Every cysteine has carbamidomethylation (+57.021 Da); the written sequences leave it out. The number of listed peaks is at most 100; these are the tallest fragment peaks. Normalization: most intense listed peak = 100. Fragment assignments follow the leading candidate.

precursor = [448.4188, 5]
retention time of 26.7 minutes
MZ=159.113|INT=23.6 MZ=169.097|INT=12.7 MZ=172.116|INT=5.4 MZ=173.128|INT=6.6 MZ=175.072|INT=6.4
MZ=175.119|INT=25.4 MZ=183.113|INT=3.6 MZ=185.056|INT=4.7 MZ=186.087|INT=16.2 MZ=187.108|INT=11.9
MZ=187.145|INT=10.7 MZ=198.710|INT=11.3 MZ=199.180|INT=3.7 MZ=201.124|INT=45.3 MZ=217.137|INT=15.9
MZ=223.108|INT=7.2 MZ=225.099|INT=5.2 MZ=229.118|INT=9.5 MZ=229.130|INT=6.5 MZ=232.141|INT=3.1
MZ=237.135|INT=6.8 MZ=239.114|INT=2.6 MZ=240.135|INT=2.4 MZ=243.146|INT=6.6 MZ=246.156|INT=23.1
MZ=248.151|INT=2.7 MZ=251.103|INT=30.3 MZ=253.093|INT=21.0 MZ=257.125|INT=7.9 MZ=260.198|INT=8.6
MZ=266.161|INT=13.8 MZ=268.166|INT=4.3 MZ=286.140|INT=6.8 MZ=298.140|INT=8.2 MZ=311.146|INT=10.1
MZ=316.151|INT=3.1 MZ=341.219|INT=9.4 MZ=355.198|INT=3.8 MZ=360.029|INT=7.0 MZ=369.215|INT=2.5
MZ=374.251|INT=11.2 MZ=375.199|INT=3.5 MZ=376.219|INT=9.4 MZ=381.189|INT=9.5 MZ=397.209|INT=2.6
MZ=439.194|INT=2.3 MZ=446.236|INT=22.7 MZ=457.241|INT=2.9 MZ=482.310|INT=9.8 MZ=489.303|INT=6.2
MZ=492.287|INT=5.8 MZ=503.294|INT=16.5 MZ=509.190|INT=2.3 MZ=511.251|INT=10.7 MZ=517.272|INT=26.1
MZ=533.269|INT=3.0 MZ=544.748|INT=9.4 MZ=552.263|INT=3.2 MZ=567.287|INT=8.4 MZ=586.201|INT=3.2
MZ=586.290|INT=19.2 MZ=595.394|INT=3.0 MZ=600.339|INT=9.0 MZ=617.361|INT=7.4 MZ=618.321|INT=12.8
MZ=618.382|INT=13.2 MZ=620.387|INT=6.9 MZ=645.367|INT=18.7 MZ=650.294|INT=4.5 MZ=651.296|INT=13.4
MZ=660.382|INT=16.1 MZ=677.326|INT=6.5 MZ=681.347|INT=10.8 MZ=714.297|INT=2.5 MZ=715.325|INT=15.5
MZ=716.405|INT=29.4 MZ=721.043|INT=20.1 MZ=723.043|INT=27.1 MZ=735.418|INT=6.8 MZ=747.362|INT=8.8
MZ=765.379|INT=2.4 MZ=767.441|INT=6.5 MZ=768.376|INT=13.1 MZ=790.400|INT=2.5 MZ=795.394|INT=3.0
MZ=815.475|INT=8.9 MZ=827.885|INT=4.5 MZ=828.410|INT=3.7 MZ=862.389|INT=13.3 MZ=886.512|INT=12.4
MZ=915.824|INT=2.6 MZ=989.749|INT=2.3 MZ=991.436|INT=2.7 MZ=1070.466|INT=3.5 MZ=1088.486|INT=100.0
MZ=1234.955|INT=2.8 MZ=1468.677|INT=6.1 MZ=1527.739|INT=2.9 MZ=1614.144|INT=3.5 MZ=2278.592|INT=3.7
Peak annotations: {"175.119": "y1 +R", "246.156": "y2 +A", "374.251": "y3 +K", "503.294": "y4 +E", "618.321": "y5 +D", "747.362": "y6 +E", "862.389": "y7 +D", "991.436": "y8 +E", "1088.486": "y9 +P", "544.748": "y9(2+)", "677.326": "y11(2+) +HK", "1468.677": "y12 +D", "827.885": "y14(2+) +SV", "552.263": "y14(3+)", "186.087": "b3 +GGA", "257.125": "b4 +A", "229.130": "y2-NH3", "243.146": "y4-H2O(2+)", "1070.466": "y9-H2O", "239.114": "b4-H2O", "567.287": "b12-NH3(2+)", "286.140": "int. AVD", "298.140": "int. DLS-H2O", "316.151": "int. DLS", "355.198": "int. KPE", "381.189": "int. DHK", "439.194": "int. SVDH", "586.201": "int. PEDED"}
Proposed sequence: GGAAVDLSVDHKPEDEDEKAR (secure)
Modifications: none
Elemental formula: C92H148N28O37
Theoretical neutral mass: 2237.0560 Da
Precursor mass error: +0.7 ppm
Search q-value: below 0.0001
Species: Schistosoma mansoni

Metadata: organism=Schistosoma mansoni. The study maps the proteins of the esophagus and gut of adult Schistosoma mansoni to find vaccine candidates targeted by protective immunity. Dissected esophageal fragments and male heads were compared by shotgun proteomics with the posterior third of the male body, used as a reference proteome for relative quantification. Conditions of this sample: material: esophageal fragment; time: adult, 45 days after mouse infection. Digestion enzyme: trypsin.